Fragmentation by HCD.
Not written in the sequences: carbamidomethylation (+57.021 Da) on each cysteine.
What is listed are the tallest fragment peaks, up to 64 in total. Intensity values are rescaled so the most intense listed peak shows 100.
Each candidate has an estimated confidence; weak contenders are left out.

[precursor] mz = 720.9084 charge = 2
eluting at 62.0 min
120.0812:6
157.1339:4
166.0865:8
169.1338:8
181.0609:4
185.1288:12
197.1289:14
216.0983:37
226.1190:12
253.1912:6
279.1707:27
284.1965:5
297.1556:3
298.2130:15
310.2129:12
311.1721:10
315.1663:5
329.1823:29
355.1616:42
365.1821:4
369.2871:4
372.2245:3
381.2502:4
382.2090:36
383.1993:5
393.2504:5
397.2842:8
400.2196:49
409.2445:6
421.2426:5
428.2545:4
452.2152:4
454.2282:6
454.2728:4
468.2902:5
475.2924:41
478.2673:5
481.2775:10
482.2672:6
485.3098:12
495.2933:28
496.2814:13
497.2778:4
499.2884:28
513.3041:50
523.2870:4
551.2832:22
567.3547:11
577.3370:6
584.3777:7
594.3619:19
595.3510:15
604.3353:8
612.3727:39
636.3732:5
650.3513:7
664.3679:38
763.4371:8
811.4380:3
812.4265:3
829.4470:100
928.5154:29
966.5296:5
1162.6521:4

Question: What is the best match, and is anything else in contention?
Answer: SQIAIVPQEPVLF, very strong, 99%

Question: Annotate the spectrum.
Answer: {"120.0812": "imm. F", "157.1339": "internal-IA-28", "166.0865": "y1", "169.1338": "internal-VP-28", "185.1288": "internal-IA", "197.1289": "internal-VP", "216.0983": "b2", "226.1190": "internal-PQ", "279.1707": "y2", "284.1965": "internal-AIV", "298.2130": "internal-IAI", "310.2129": "internal-IVP", "311.1721": "b3-18", "329.1823": "b3", "355.1616": "internal-PQE", "372.2245": "a4", "381.2502": "internal-AIVP", "382.2090": "b4-18", "397.2842": "internal-IAIV", "400.2196": "b4", "452.2152": "internal-PQEP", "454.2282": "internal-VPQE", "475.2924": "y4", "485.3098": "a5", "495.2933": "b5-18", "496.2814": "b5-17", "513.3041": "b5", "551.2832": "internal-PQEPV", "584.3777": "a6", "594.3619": "b6-18", "595.3510": "b6-17", "604.3353": "y5", "612.3727": "b6", "664.3679": "internal-PQEPVL", "811.4380": "y7-18", "812.4265": "y7-17", "829.4470": "y7", "928.5154": "y8", "966.5296": "b9", "1162.6521": "b11"}

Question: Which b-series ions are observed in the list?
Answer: b2, b3, b4, b5, b6, b9 and b11.